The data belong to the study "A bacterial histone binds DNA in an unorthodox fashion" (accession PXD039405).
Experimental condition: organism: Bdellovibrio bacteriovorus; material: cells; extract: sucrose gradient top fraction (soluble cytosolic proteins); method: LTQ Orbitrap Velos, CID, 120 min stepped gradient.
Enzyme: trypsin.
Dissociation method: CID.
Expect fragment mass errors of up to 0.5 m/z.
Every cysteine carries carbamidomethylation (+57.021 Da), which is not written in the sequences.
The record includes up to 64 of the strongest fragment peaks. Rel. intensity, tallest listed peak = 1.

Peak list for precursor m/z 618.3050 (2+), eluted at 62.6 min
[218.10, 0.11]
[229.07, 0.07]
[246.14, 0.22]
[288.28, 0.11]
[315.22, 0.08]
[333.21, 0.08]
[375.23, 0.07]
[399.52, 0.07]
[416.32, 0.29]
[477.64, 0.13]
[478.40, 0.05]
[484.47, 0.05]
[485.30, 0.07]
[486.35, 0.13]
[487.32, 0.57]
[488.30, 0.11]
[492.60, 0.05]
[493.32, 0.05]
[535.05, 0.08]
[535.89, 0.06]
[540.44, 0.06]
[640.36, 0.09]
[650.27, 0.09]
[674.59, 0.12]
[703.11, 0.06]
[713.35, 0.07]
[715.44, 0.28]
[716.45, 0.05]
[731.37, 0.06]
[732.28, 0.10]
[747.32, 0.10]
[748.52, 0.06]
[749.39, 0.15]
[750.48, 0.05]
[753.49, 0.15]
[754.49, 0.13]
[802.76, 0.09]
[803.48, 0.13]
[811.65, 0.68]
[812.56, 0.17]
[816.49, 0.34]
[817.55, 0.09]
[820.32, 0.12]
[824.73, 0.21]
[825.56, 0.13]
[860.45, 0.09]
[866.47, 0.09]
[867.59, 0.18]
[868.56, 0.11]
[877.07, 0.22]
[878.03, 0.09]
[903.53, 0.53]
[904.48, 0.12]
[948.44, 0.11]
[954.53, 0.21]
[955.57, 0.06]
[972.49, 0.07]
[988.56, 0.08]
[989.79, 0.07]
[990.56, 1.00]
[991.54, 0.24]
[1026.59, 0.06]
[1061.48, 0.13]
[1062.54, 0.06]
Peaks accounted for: 990.56 y9 | 487.32 y4 | 903.53 y8 | 816.49 y7 | 416.32 y3 | 715.44 y6 | 991.54 y9 M+1 | 246.14 b2 | 749.39 b7 | 1061.48 b10 | 904.48 y8 M+1 | 820.32 b8 | 948.44 b9 | 218.10 a2 | 288.28 y2 | 488.30 y4 M+1 | 732.28 b7-NH3 | 817.55 y7 M+1 | 650.27 b6 | 315.22 b3-H2O | 333.21 b3 | 972.49 y9-H2O | 229.07 b2-NH3 | 1062.54 b10 M+1 | 731.37 b7-H2O | 493.32 a5 | 716.45 y6 M+1 | 750.48 b7 M+1
Putative peptide: NMSSTEVAQIR
How sure: confident, 99%
Modified residues: none
Formula: C49H86N16O19S
Monoisotopic mass: 1234.5976 Da
Explained intensity: 55%
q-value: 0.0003
Species: Bdellovibrio bacteriovorus
Observed mass: 1234.595 Da
Order not fixed by the main ion series: N1-M2